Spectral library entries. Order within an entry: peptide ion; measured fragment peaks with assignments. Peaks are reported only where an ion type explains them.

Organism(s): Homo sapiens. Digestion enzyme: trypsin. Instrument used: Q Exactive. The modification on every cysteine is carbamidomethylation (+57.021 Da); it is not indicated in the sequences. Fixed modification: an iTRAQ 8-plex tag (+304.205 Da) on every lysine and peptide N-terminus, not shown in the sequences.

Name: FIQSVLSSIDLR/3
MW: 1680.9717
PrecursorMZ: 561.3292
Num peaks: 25
101.071 17 immonium Q
158.093 5 y1-NH3
173.128 3 int. LS-CO
175.119 33 y1
183.113 3 int. LS-H2O
201.123 11 int. LS
242.150 4 int. IQ
271.176 13 y2-NH3
288.203 100 y2
305.210 11 whole tag
403.182 3 int. SSID
403.229 7 y3
424.281 13 a1
452.277 95 b1
537.366 11 a2
565.361 41 b2
603.346 12 y5
690.377 38 y6
693.418 18 b3
762.442 27 b4-H2O
780.446 11 b4
803.462 33 y7
861.500 4 b5-H2O
902.524 3 y8
989.560 8 y9
ID confidence: high